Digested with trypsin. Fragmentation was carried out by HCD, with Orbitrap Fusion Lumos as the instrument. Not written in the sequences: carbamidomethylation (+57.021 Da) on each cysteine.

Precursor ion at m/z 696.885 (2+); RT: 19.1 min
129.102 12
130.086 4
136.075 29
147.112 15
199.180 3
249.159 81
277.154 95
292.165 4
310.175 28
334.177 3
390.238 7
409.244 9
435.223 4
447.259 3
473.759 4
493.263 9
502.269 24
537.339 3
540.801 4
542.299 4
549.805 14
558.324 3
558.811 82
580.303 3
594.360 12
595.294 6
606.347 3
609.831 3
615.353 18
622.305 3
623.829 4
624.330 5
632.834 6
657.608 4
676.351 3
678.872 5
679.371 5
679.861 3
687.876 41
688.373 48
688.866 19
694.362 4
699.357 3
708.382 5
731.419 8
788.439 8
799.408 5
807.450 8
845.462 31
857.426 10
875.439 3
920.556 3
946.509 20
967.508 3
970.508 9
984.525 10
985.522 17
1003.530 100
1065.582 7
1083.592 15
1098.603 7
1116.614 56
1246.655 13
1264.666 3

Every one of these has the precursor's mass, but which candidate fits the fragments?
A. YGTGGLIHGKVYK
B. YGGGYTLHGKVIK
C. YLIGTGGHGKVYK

Candidate C. The number of matched b and y ions is 13 for A, 5 for B and 24 for C.

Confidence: confident
Peak labels:
| m/z | ion |
|---|---|
| 1003.530 | y10 |
| 277.154 | b2 |
| 558.811 | y11^2 |
| 249.159 | a2 |
| 1116.614 | y11 |
| 688.373 | p-NH3^2 |
| 687.876 | p-H2O^2 |
| 845.462 | y8 |
| 136.075 | immonium Y |
| 310.175 | y2 |
| 502.269 | y10^2 |
| 946.509 | y9 |
| 615.353 | y12^2 |
| 985.522 | y10-H2O |
| 1083.592 | b11 |
| 147.112 | y1 |
| 549.805 | y11-H2O^2 |
| 1246.655 | b12 |
| 129.102 | y1-H2O |
| 594.360 | y5 |
| 984.525 | b10 |
| 409.244 | y3 |
| 493.263 | y10-H2O^2 |
| 788.439 | y7 |
| 731.419 | y6 |
| 1098.603 | y11-H2O |
| 1065.582 | b11-H2O |
| 390.238 | b3 |
| 624.330 | b12^2 M+1 |
| 799.408 | b8 |
| 473.759 | y9^2 |
| 130.086 | y1-NH3 |
| 623.829 | b12^2 |
| 542.299 | b11^2 |
| 292.165 | y2-H2O |
| 447.259 | b4 |
| 606.347 | y12-H2O^2 |
| 537.339 | y4 |